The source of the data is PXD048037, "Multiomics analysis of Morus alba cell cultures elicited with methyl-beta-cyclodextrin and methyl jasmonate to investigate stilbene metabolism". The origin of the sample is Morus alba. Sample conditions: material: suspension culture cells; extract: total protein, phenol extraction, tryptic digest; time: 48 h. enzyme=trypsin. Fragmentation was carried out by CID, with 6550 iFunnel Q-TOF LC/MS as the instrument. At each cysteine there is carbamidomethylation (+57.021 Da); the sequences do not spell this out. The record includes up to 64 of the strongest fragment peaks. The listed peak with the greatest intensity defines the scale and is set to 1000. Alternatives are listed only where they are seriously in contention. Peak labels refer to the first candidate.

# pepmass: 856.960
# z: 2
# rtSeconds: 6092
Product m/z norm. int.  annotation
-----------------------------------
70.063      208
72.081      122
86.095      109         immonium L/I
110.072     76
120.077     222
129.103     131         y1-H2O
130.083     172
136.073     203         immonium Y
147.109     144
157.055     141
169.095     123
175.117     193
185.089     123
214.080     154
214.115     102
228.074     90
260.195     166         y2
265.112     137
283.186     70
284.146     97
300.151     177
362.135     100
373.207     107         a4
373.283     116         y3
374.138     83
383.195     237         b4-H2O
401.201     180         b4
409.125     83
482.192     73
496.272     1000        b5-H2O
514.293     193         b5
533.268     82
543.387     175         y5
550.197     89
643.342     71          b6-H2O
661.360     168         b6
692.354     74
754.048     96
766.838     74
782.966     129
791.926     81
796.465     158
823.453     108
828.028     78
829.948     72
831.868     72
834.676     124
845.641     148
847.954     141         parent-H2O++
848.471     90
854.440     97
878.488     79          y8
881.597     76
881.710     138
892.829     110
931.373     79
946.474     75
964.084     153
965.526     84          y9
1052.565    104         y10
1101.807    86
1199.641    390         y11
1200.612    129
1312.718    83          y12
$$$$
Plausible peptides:
- ISAQ[Deamidated]LFSSDGYGILIK (very likely, 90%)
Mods: deamidation on Q4
Formula: C79H125N17O25
Monoisotopic mass: 1711.9033 Da
Share of listed intensity explained: 42%
Bonds covered: 8 of 15
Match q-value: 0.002
Protein: PLAT domain-containing protein (L484_003952, W9RJ27)
Residues: 48-63
Neutral mass: 1711.905 Da